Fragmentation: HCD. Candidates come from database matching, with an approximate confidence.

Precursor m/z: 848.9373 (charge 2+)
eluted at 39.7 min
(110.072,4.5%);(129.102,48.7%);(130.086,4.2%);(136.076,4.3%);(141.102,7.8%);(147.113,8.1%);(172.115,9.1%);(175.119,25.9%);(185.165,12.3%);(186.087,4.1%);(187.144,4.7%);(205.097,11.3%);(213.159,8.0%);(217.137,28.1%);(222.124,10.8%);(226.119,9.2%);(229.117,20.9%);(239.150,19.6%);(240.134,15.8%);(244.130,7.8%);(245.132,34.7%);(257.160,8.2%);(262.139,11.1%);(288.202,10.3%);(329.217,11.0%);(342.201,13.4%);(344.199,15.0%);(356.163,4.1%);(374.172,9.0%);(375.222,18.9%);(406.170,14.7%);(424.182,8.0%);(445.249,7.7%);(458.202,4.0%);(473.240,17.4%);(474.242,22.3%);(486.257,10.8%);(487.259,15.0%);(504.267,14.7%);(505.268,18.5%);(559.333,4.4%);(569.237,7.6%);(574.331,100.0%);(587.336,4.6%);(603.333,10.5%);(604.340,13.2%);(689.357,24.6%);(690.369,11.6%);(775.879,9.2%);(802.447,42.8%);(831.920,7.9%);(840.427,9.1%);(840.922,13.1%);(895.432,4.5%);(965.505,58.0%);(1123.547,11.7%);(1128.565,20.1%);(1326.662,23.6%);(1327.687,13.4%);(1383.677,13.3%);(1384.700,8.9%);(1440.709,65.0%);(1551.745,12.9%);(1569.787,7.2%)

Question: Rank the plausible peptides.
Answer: KQGGPTYYIDTNALR
Match probability: 99%

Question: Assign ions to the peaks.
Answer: 136.076 = immonium Y, 175.119 = y1, 186.087 = int(QG), 229.117 = int(ID), 239.150 = b2-H2O, 240.134 = b2-NH3, 257.160 = b2, 288.202 = y2, 474.242 = y8-H2O^2, 574.331 = y5, 689.357 = y6, 775.879 = y14-H2O^2, 802.447 = y7, 840.427 = precursor-NH3^2, 840.922 = precursor-NH3^2 M+1, 895.432 = b8, 965.505 = y8, 1123.547 = b10, 1128.565 = y9, 1326.662 = y11, 1383.677 = y12, 1440.709 = y13, 1551.745 = y14-NH3